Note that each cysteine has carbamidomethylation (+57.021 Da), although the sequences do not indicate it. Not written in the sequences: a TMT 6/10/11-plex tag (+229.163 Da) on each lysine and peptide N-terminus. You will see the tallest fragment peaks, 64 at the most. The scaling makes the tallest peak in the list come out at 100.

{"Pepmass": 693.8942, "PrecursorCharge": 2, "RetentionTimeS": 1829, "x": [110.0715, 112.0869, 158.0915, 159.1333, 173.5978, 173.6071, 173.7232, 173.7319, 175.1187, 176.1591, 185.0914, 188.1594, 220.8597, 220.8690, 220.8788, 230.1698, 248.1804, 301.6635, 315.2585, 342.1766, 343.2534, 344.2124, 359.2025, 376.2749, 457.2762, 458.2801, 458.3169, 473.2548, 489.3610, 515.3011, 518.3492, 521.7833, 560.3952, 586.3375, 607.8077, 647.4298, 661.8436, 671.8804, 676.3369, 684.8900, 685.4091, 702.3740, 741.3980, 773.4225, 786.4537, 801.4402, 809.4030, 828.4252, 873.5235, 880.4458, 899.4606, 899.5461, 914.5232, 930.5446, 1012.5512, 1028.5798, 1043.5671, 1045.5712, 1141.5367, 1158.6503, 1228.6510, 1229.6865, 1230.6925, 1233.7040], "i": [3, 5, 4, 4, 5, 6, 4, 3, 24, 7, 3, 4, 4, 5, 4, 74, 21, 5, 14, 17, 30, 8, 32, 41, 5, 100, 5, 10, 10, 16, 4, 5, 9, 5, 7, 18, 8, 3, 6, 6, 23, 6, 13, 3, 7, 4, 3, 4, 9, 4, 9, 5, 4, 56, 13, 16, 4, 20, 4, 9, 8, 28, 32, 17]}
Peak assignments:
| m/z | ion |
|---|---|
| 175.1187 | y1 |
| 359.2025 | y3 |
| 702.3740 | y6 |
| 801.4402 | y7 |
| 914.5232 | y8 |
| 1043.5671 | y9 |
| 344.2124 | b1 |
| 473.2548 | b2 |
| 586.3375 | b3 |
| 685.4091 | b4 |
| 786.4537 | b5 |
| 899.5461 | b6 |
| 1028.5798 | b7 |
| 158.0915 | y1-NH3 |
| 342.1766 | y3-NH3 |
| 684.8900 | prec-H2O++ |
| 112.0869 | imm. R-NH3 |
| 230.1698 | whole tag |
Likeliest peptide: NELVTLEPSR (0.99)
Elemental formula: C57[13C]4H104N15[15N]O20
Mass error: +1.5 ppm
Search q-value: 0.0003
Measured neutral mass: 1385.774 Da
Residues the ladder does not order: P8-S9
Likely interfering peptide: LDGPESAIK, 2+, precursor 694.41. Ions: y1 376.2749, b2 458.2801, y2 489.3610, b3 515.3011, y3 560.3952, y4 647.4298, b5 741.3980, b6 828.4252, y6 873.5235, b7 899.4606, y7 930.5446, b8 1012.5512, y8 1045.5712

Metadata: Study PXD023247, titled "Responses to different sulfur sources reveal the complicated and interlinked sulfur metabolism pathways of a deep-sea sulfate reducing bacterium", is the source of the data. The material is from Oceanidesulfovibrio marinus. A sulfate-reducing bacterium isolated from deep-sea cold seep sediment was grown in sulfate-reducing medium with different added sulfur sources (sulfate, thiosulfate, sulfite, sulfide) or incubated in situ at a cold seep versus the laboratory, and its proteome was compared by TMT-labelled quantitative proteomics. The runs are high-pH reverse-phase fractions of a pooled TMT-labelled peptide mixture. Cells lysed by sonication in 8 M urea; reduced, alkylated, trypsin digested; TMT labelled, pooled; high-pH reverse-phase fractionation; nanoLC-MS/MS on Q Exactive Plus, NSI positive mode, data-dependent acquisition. Conditions of this sample: run type: fraction series; strain: CS1; material: cells. Digestion protease: trypsin. Instrument used: Q Exactive Plus. Fragmentation used: HCD.